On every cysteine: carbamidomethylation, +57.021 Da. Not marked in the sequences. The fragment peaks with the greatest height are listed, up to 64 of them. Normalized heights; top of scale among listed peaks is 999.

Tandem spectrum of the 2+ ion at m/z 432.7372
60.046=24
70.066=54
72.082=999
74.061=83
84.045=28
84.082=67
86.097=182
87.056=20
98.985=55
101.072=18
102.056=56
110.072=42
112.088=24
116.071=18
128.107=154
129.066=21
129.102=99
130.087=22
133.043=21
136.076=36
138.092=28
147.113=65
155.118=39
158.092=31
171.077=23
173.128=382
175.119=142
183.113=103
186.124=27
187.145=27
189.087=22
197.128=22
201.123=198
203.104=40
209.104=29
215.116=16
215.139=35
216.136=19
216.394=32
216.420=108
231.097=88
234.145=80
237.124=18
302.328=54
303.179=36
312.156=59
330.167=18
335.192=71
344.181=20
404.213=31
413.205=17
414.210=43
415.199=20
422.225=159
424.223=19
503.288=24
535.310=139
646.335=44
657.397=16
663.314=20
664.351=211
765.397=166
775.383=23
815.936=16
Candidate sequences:
- VTEISTSK (confidence 99%)
Calculated mass: 863.4600 Da | Error: -0.2 ppm | Share of listed intensity explained: 73% | Cleavages seen: 7 of 7 | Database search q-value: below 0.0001 | Source protein: Eukaryotic translation initiation factor 5A (QR46_3766, A0A132NQC6) | Position in protein: 33-40 | Organism: Giardia duodenalis | Precursor neutral mass: 863.460 Da | Residues the ladder does not order: none
Explained peaks:
60.046	imm(S)
72.082	imm(V)
74.061	imm(T)
84.045	imm(E-H2O)
84.082	imm(K-NH3)
86.097	imm(L/I)
102.056	imm(E)
129.102	y1-H2O
130.087	y1-NH3
147.113	y1
171.077	ST-H2O internal
173.128	a2
183.113	b2-H2O
189.087	ST internal
201.123	b2
203.104	y4-NH3(2+)
216.136	y2-H2O
231.097	TE internal
234.145	y2
312.156	b3-H2O
330.167	b3
335.192	y3
344.181	TEI internal
404.213	y4-H2O
422.225	y4
424.223	precursor-NH3(2+)
535.310	y5
646.335	y6-H2O
664.351	y6
765.397	y7

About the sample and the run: The sample was taken from Giardia duodenalis assemblage B. Sample details: strain: WBC6; material: trophozoites; genotype: wild type (untransfected); medium: modified TYI-S-33. Proteins were cut into peptides with trypsin. Mass spectrometer: Q Exactive HF. Fragmentation method: HCD.